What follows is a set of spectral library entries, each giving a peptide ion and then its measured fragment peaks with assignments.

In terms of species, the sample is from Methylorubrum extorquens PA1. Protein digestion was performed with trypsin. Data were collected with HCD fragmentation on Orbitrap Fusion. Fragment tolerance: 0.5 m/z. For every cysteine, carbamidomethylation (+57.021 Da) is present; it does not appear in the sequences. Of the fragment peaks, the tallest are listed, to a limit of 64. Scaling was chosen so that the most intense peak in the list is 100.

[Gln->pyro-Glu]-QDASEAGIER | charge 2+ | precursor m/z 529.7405
1) 129.20 | 8
2) 131.10 | 11
3) 136.10 | 8
4) 141.18 | 11
5) 143.14 | 25
6) 173.12 | 8
7) 175.11 | 30 "y1"
8) 187.17 | 7
9) 199.05 | 27 "a2"
10) 200.13 | 36
11) 201.16 | 33
12) 217.17 | 16
13) 228.16 | 10
14) 229.04 | 9
15) 238.15 | 8
16) 244.13 | 9
17) 285.15 | 23
18) 297.92 | 17
19) 304.25 | 30 "y2"
20) 313.03 | 31
21) 338.55 | 12
22) 350.30 | 13
23) 357.04 | 9 "a4"
24) 367.14 | 14 "b4-H2O"
25) 373.02 | 7
26) 383.15 | 8
27) 385.09 | 19 "b4"
28) 386.41 | 10
29) 400.13 | 20
30) 401.33 | 11
31) 402.21 | 19
32) 417.25 | 13 "y3"
33) 420.82 | 7
34) 451.10 | 8
35) 473.17 | 17
36) 474.25 | 100 "y4"
37) 475.26 | 9 "y4 iso1"
38) 477.96 | 11
39) 484.93 | 10
40) 488.33 | 15
41) 492.22 | 10
42) 496.24 | 14 "b5-H2O"
43) 498.61 | 8
44) 511.42 | 10
45) 512.07 | 8
46) 520.81 | 15 "precursor-H2O^2"
47) 540.34 | 7
48) 544.65 | 7
49) 545.36 | 98 "y5"
50) 546.36 | 27 "y5 iso1"
51) 587.49 | 11
52) 601.53 | 7
53) 618.40 | 8
54) 641.41 | 8
55) 656.36 | 12 "y6-H2O"
56) 658.41 | 38
57) 659.41 | 30
58) 669.04 | 16
59) 674.32 | 37 "y6"
60) 675.08 | 9
61) 680.31 | 9
62) 745.41 | 60
63) 746.46 | 32
64) 761.52 | 8
Conf.: 99%

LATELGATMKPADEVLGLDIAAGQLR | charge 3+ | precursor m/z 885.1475
1) 129.13 | 14
2) 157.16 | 13 "a2 or y1-H2O"
3) 169.05 | 14
4) 185.12 | 10 "b2"
5) 231.05 | 13
6) 268.10 | 20
7) 284.14 | 10
8) 285.21 | 14
9) 288.20 | 12 "y2"
10) 361.16 | 12
11) 396.30 | 9
12) 397.38 | 9
13) 413.10 | 10
14) 416.08 | 10
15) 472.44 | 19
16) 473.23 | 69 "y4"
17) 474.36 | 20 "y4 iso1"
18) 498.67 | 10
19) 500.22 | 13
20) 510.28 | 12
21) 528.24 | 10 "b5"
22) 541.14 | 9
23) 544.36 | 62 "y5"
24) 545.34 | 19 "y5 iso1"
25) 615.39 | 100 "y6"
26) 616.22 | 19 "y6 iso1"
27) 641.61 | 12 "b13-H2O^2"
28) 642.31 | 9
29) 656.44 | 18 "b7"
30) 675.79 | 11
31) 687.07 | 18
32) 706.04 | 10 "b14-H2O^2"
33) 707.31 | 12
34) 708.48 | 13
35) 715.09 | 31 "b14^2"
36) 728.57 | 20 "y7"
37) 729.41 | 17
38) 750.47 | 9
39) 755.75 | 23
40) 756.44 | 12
41) 757.56 | 18 "b8"
42) 764.74 | 23 "b15^2"
43) 771.57 | 10
44) 806.13 | 12
45) 833.29 | 9
46) 843.46 | 46 "y8"
47) 844.44 | 24 "y8 iso1"
48) 845.68 | 9
49) 879.78 | 12
50) 897.84 | 11
51) 955.08 | 11
52) 956.64 | 24 "y9"
53) 963.62 | 13 "b19^2"
54) 983.46 | 10
55) 1000.35 | 16
56) 1013.66 | 48 "y10"
57) 1014.68 | 32 "y10 iso1"
58) 1016.35 | 19
59) 1028.74 | 22
60) 1064.59 | 12
61) 1096.56 | 11
62) 1126.62 | 12 "y11"
63) 1128.67 | 13
64) 1272.05 | 11
Conf.: 99%

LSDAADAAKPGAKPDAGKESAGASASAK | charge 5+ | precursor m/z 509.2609
1) 129.09 | 81 "y1-H2O"
2) 130.15 | 14
3) 143.11 | 25
4) 147.05 | 15 "y1"
5) 157.10 | 28
6) 158.14 | 26
7) 159.13 | 26
8) 173.22 | 21 "a2"
9) 175.10 | 21
10) 186.12 | 16
11) 187.13 | 43
12) 200.20 | 21 "y2-H2O"
13) 201.20 | 25 "b2"
14) 203.03 | 23
15) 258.03 | 21
16) 274.10 | 30
17) 284.18 | 17
18) 299.44 | 13
19) 373.26 | 22
20) 416.28 | 13
21) 421.36 | 16
22) 449.66 | 25
23) 456.71 | 35
24) 463.21 | 17 "y5"
25) 469.05 | 14
26) 478.00 | 19
27) 482.45 | 14
28) 487.54 | 19
29) 493.42 | 14
30) 497.97 | 16
31) 499.94 | 29
32) 503.70 | 25
33) 535.64 | 18
34) 547.59 | 13
35) 551.82 | 22
36) 553.29 | 15
37) 557.76 | 40
38) 567.99 | 51
39) 591.37 | 24 "y7"
40) 592.30 | 14
41) 608.53 | 22
42) 610.46 | 17
43) 635.45 | 31
44) 657.64 | 15
45) 662.43 | 31 "y8"
46) 665.31 | 14
47) 671.22 | 86
48) 674.06 | 35 "y15^2"
49) 684.27 | 14
50) 690.20 | 35
51) 695.56 | 16
52) 696.22 | 47
53) 706.50 | 19
54) 711.58 | 17
55) 719.80 | 38 "y24^3"
56) 728.45 | 14
57) 743.24 | 34 "y25^3"
58) 748.37 | 17
59) 749.40 | 18 "y9"
60) 802.54 | 14
61) 841.83 | 14
62) 850.73 | 100 "y19^2"
63) 851.43 | 25
64) 878.56 | 15 "y10"
Conf.: 99%